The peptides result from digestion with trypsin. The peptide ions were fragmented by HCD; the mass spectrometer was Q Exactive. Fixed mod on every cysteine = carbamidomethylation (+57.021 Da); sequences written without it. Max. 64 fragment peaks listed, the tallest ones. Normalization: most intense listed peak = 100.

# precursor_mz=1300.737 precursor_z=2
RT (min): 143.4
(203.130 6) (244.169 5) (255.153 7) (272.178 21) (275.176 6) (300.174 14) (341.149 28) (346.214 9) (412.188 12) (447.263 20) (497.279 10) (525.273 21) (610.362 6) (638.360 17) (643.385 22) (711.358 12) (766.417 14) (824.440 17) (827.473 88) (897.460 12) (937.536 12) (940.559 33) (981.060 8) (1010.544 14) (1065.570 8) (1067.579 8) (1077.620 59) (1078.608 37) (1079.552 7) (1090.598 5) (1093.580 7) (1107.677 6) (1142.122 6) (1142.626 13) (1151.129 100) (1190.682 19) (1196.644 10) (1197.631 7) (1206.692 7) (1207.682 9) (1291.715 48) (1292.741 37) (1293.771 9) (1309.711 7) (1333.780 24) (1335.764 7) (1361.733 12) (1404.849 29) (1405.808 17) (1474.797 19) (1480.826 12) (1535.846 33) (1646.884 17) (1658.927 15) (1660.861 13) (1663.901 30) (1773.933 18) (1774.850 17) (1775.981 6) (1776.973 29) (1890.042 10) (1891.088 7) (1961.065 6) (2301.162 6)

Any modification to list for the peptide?
The answer is no.

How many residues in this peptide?
Its length is 24 residues.

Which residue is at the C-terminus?
K, lysine.

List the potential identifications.
WLPAGDALLQMITIHLPSPVTAQK
Confidence: 0.99

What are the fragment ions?
272.18 = a2, 275.18 = y2, 300.17 = b2, 341.15 = int. PAGD, 346.21 = y3, 412.19 = int. PAGDA, 447.26 = y4, 497.28 = int. PVTAQ, 525.27 = b5, 643.39 = y6, 711.36 = b7, 824.44 = b8, 827.47 = y8, 937.54 = b9, 940.56 = y9, 981.06 = y18^2, 1065.57 = b10, 1077.62 = y10, 1142.12 = y22-H2O^2, 1142.63 = y22-NH3^2, 1151.13 = y22^2, 1190.68 = y11, 1196.64 = b11, 1207.68 = y23^2, 1291.72 = y12, 1309.71 = b12, 1404.85 = y13, 1535.85 = y14, 1646.88 = y15-NH3, 1660.86 = b15, 1663.90 = y15, 1776.97 = y16

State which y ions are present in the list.
y2, y3, y4, y6, y8, y9, y10, y11, y12, y13, y14, y15, y16, y18, y22 and y23.

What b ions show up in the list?
b2, b5, b7, b8, b9, b10, b11, b12 and b15.

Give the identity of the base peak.
The identity of the m/z 1151.129 peak is y22^2: the last 22 residues (PAGDALLQMITIHLPSPVTAQK), charge 2+.

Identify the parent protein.
Elongation factor 2 (EEF2, P13639), residues 343 to 366.